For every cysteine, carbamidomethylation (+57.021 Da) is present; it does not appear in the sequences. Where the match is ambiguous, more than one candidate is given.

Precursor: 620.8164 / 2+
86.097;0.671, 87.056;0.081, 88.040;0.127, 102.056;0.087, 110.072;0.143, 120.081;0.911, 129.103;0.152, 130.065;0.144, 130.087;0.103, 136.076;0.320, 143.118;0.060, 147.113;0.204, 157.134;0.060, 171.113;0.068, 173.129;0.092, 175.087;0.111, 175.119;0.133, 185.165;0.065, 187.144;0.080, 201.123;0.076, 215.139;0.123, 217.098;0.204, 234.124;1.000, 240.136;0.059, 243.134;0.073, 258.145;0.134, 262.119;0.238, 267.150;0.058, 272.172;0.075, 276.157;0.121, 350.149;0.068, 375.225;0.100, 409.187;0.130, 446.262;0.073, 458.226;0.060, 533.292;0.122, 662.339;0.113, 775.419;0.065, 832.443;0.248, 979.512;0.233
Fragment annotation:
147.113  y1
276.157  y2
375.225  y3
446.262  y4
533.292  y5
267.150  y5^2
662.339  y6
775.419  y7
832.443  y8
979.512  y9
262.119  b2
409.187  b3
129.103  y1-H2O
130.087  y1-NH3
258.145  y2-H2O
87.056  a1
234.124  a2
143.118  internal GL-CO
171.113  internal GL
215.139  internal LE-CO
243.134  internal LE
86.097  immonium L/I
102.056  immonium E
120.081  immonium F
Peptide call: NFFGLESAVEK (confident, 99%)
Chemical formula: C57H85N13O18 | Error: +3.8 ppm | Share of listed intensity explained: 74% | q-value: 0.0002 | Protein: CRAL-TRIO domain-containing protein T23G5.2 (T23G5.2, Q03606) | Location: 136-146

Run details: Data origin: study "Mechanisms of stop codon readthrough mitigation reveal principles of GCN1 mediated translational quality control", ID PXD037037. Organisms in this study: Caenorhabditis elegans and Homo sapiens. The digest was prepared with trypsin. Tandem mass spectra were obtained on Q Exactive HF by means of HCD fragmentation.